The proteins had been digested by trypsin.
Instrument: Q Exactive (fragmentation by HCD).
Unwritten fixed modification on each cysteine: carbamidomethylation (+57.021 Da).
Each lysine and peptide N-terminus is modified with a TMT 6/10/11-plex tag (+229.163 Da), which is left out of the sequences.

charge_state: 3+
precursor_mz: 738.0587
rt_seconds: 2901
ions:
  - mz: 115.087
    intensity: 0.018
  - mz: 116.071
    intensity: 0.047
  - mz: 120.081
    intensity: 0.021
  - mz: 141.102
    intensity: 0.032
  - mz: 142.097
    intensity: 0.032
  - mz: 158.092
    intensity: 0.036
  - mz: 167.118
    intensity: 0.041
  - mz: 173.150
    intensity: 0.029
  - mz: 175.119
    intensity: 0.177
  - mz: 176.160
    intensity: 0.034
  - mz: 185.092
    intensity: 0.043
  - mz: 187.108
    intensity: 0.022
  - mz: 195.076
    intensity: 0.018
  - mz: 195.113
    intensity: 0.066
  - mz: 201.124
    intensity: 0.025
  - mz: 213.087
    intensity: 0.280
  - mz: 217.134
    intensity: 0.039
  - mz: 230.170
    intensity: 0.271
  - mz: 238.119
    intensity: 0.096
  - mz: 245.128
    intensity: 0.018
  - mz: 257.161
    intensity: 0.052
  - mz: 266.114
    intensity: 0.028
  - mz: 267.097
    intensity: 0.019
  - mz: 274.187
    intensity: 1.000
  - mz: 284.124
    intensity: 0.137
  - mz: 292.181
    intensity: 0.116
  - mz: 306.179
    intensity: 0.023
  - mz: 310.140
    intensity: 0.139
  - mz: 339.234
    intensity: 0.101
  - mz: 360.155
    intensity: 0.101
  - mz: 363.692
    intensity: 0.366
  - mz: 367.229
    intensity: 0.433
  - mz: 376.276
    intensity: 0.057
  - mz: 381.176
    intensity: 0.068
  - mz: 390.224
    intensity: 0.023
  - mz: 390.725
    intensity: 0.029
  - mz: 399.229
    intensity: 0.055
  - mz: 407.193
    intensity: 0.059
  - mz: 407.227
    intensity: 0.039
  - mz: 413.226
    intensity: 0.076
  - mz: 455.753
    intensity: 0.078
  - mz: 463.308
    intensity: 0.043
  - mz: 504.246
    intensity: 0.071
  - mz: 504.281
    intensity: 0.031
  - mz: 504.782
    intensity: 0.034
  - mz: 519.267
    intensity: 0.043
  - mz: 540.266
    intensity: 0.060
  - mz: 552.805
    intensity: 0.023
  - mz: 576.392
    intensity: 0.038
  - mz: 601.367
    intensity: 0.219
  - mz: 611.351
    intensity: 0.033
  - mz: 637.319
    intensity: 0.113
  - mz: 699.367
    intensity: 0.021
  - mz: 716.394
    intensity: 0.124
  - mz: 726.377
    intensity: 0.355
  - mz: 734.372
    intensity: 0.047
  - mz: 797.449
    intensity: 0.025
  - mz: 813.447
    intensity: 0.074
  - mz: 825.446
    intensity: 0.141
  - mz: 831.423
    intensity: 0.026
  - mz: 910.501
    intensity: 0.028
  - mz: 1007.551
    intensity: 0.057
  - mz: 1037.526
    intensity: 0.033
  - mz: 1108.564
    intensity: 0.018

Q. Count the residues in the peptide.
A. 18 residues in total.

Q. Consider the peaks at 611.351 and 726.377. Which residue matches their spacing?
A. Peak-to-peak difference 115.026; matches aspartate (D), residue mass 115.027.

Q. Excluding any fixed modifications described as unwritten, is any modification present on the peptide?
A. Yes. To report: deamidation on N13.

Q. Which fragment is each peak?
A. 120.081 [F immonium]; 158.092 [y1-NH3]; 175.119 [y1]; 185.092 [int PD-CO]; 195.113 [y3 2+]; 213.087 [int PD]; 217.134 [int PF-CO]; 230.170 [intact tag]; 245.128 [int PF]; 257.161 [y2-NH3]; 274.187 [y2]; 284.124 [int PDA]; 292.181 [y5-H2O 2+]; 306.179 [b3 2+]; 310.140 [int PPN(deam)]; 339.234 [a1]; 360.155 [int PFD]; 363.692 [b4 2+]; 367.229 [b1]; 381.176 [int PDAP]; 407.193 [int PPPN(deam)]; 407.227 [y7 2+]; 413.226 [b5 2+]; 455.753 [y8 2+]; 504.246 [int PPPPN(deam)]; 504.281 [y9 2+]; 504.782 [y9 2+ iso1]; 519.267 [b7 2+]; 540.266 [int PN(deam)IVD]; 552.805 [y10 2+]; 601.367 [y5]; 611.351 [b3]; 637.319 [y12-NH3 2+]; 699.367 [y6-NH3]; 716.394 [y6]; 726.377 [b4]; 797.449 [a5]; 813.447 [y7]; 825.446 [b5]; 910.501 [y8]; 1007.551 [y9]; 1037.526 [b7]; 1108.564 [b8]

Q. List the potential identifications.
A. HPFDVPDAPPPPN(deam)IVDVR
How sure: secure